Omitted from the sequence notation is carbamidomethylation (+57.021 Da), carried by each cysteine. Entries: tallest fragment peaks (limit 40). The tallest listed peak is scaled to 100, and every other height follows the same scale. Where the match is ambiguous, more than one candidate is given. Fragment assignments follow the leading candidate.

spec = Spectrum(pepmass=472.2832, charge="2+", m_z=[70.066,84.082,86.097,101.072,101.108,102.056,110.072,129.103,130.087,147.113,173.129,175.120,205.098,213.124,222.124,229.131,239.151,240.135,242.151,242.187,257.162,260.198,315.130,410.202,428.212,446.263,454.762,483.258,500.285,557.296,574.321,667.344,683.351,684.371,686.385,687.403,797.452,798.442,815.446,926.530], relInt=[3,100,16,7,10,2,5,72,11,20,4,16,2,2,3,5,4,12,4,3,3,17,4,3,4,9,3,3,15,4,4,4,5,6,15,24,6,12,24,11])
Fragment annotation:
y1	147.113
y2	260.198
y4	446.263
y5	574.321
y6	687.403
b2	257.162
b6	684.371
b7	797.452
y1-H2O	129.103
y1-NH3	130.087
y2-H2O	242.187
y5-NH3	557.296
y7-NH3	798.442
b2-H2O	239.151
b2-NH3	240.135
b6-NH3	667.344
a1	101.108
int. QGE	315.130
int. LQGE	428.212
K-NH3 immonium	84.082
L/I immonium	86.097
Q immonium	101.072
E immonium	102.056
Assignment: KQLQGELK [almost certain]
Modified residues: none | Formula: C41H74N12O13 | Monoisotopic mass: 942.5498 Da | Matched intensity: 74% | Cleavages seen: 5 of 7 | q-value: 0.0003 | Source protein: DUF2795 domain-containing protein (SRIMR7_36680, A0ABY3ZBM1) | Position in protein: 18-25 | Order not fixed by the main ion series: K1-Q2, G5-E6

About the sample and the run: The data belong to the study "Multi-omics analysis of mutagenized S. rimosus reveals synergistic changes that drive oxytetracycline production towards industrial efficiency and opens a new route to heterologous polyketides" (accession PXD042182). Sample organism: Streptomyces rimosus subsp. rimosus. Conditions of this sample: material: cells. The enzyme used for digestion was trypsin. Instrument used: Q Exactive HF. Fragments with a clear isotope pattern were recalculated as singly charged ions.